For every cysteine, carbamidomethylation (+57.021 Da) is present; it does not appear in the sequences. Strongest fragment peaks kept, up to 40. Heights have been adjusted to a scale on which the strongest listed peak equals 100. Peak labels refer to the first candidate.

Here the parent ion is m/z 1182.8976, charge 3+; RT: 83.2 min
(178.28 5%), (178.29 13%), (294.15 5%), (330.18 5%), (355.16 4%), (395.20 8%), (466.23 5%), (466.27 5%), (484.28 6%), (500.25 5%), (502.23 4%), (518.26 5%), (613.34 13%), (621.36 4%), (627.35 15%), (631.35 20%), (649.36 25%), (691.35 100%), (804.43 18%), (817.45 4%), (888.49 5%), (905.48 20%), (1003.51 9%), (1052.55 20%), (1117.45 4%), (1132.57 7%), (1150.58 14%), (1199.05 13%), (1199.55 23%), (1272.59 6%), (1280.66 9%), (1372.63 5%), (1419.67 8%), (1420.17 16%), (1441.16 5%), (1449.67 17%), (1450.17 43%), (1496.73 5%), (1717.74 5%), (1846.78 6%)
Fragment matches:
m/z 294.15: y2 +M(+15.99)K
m/z 395.20: y3 +T
m/z 466.23: y4 +A
m/z 691.35: y6 +PQ
m/z 804.43: y7 +L
m/z 905.48: y8 +T
m/z 1052.55: y9 +F
m/z 1280.66: y11 +VE
m/z 1496.73: y13 +SE
m/z 1199.05: y20 2+
m/z 1272.59: y21 2+ +F
m/z 1449.67: y25 2+
m/z 649.36: b6
m/z 817.45: b8 +PA
m/z 888.49: b9 +A
m/z 1003.51: b10 +D
m/z 1150.58: b11 +F
m/z 627.35: y6-CH4SO
m/z 1441.16: y25-NH3 2+
m/z 330.18: b3-H2O
m/z 518.26: b5-H2O
m/z 631.35: b6-H2O
m/z 1132.57: b11-H2O
m/z 621.36: a6
m/z 355.16: int(PAAD)
m/z 502.23: int(PAADF)
m/z 1199.55: y20 2+ iso1
m/z 1450.17: y25 2+ iso1
Interpretation: FSLSTLPAADFPNLDDW(+31.99)QSEVEFTLPQATM(+15.99)K
Est. probability: 0.35
Other candidates: none
Measured neutral mass: 3545.671 Da

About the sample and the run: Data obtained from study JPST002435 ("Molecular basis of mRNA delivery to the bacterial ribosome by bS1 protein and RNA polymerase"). The sample was taken from Escherichia coli. Experimental condition: fraction: peptide SEC fraction 5. Protease used: trypsin. How were the spectra acquired? On Orbitrap Fusion Lumos, using HCD.